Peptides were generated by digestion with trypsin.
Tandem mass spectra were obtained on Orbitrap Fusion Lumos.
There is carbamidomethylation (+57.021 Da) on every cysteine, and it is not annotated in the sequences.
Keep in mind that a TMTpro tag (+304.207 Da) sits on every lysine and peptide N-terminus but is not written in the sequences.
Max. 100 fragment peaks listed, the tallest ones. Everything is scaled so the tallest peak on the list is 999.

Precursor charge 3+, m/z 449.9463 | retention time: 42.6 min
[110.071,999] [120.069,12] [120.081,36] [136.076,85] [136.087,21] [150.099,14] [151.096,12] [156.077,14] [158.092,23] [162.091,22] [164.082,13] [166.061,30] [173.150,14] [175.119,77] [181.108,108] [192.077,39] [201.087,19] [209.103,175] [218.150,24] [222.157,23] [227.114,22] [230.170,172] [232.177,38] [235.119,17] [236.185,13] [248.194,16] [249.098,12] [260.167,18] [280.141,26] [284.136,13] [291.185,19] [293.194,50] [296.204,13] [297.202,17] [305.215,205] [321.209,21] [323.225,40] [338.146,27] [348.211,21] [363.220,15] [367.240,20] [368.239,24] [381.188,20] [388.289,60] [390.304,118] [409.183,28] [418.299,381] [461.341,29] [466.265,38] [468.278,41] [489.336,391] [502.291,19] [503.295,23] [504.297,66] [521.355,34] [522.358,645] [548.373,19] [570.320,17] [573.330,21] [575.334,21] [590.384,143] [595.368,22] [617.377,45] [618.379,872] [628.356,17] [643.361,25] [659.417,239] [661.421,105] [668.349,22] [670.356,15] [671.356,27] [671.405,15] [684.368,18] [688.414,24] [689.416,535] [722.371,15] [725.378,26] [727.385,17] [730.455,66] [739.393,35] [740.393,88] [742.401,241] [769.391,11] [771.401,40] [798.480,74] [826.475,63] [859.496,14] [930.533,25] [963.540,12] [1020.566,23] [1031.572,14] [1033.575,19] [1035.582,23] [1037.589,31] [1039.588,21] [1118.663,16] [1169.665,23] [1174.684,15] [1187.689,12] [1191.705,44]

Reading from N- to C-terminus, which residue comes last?
Lysine, symbol K.

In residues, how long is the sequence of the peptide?
A total of 7 residues.

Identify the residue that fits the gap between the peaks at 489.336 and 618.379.
gap=129.043; residue=glutamate (E); residue mass=129.043

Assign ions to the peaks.
522.358 is y2 +AK, 659.417 is y3 +H, 730.455 is y4 +A, 859.496 is y5 +E, 930.533 is y6 +A, 418.299 is b1 +L, 489.336 is b2 +A, 618.379 is b3 +E, 689.416 is b4 +A, 826.475 is b5 +H, 671.405 is b4-H2O, 390.304 is a1, 461.341 is a2, 590.384 is a3, 661.421 is a4, 798.480 is a5, 181.108 is AH-CO internal, 201.087 is AE internal, 209.103 is AH internal, 280.141 is AHA internal, 338.146 is EAH internal, 409.183 is AEAH internal, 110.071 is H immonium, 305.215 is tag ion

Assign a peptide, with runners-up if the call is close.
1) LAEAHAK [99%]

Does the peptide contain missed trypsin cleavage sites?
There are none.

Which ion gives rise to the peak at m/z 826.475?
That peak, m/z 826.475, is b5: the first 5 residues (LAEAH), charge 1+.

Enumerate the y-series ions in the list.
y2, y3, y4, y5 and y6.

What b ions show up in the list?
b1, b2, b3, b4 and b5.